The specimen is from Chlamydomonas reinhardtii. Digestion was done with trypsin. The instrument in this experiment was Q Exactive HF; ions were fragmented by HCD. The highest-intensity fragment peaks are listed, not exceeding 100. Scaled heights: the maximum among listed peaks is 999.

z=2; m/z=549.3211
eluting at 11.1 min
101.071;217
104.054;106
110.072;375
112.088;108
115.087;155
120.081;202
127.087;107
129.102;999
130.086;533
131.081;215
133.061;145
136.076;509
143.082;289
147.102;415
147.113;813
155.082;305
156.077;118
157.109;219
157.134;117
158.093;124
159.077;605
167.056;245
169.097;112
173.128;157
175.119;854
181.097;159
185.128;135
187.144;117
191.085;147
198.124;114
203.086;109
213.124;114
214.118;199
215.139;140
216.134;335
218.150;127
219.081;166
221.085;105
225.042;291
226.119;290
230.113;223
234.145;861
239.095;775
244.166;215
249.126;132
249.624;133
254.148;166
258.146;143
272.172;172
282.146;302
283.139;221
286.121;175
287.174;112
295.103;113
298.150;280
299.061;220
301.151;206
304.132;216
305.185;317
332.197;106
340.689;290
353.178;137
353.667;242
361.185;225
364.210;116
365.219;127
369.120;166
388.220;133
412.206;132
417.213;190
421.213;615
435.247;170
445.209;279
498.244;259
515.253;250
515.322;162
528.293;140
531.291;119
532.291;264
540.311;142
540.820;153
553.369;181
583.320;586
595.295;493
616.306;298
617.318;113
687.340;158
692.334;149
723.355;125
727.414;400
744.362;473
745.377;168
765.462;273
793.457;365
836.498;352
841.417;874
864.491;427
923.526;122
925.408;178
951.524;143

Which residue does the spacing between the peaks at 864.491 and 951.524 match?
Between the peaks lies a gap of 87.033, matching serine (S), for which the residue mass is 87.032.

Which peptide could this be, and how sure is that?
RPLSEPLASK
Match probability: 0.99

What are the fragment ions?
112.088 is imm R-NH3, 129.102 is y1-H2O, 130.086 is y1-NH3, 147.113 is y1, 216.134 is y2-H2O, 234.145 is y2, 287.174 is y3-H2O, 305.185 is y3, 340.689 is b6²⁺, 388.220 is b7-H2O²⁺, 515.322 is y5, 540.311 is p-H2O²⁺, 583.320 is b5, 765.462 is a7, 793.457 is b7, 836.498 is a8, 864.491 is b8, 923.526 is y9-H2O, 951.524 is b9

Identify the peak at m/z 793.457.
For m/z 793.457, the assignment is b7: the first 7 residues (RPLSEPL), charge 1+.